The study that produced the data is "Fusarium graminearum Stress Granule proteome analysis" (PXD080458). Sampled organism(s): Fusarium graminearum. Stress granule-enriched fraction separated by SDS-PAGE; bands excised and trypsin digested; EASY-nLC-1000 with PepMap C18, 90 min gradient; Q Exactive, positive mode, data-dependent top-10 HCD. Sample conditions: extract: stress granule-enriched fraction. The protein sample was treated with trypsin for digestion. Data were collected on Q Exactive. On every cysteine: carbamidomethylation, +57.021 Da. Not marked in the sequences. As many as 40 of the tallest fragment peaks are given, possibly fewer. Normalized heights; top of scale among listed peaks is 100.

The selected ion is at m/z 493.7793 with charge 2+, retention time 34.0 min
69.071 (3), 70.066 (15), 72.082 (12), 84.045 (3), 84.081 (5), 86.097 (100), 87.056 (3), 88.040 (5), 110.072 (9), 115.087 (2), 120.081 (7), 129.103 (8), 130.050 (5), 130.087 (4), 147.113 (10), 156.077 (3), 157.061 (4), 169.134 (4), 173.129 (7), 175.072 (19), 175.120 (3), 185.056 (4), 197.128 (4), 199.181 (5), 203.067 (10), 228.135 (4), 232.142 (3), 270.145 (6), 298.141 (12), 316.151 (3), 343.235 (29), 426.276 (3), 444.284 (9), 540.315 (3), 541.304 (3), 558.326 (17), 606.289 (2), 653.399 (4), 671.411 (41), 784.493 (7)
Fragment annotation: immonium P 70.066, immonium V 72.082, immonium K-NH3 84.081, immonium L/I 86.097, immonium N 87.056, a1 88.040, y1-H2O 129.103, y1-NH3 130.087, y1 147.113, int. PV-CO 169.134, a2 175.072, b2-H2O 185.056, int. PV 197.128, b2 203.067, int. LN 228.135, b3-H2O 298.141, b3 316.151, y3 343.235, y4-H2O 426.276, y4 444.284, y5-H2O 540.315, y5-NH3 541.304, y5 558.326, y6-H2O 653.399, y6 671.411, y7 784.493
Best hit: DSILNTPVK
Confidence: confident
Also possible: -
Modified residues: none
Formula: C43H75N11O15
Monoisotopic mass: 985.5444 Da
Error: -0.4 ppm
Share of listed intensity explained: 84%
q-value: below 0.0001
Protein match: IST1 (FUG_LOCUS89359, A0A2H3HAJ7)
Position in protein: 217-225
Order not shown by the fragments: D1-S2, P7-V8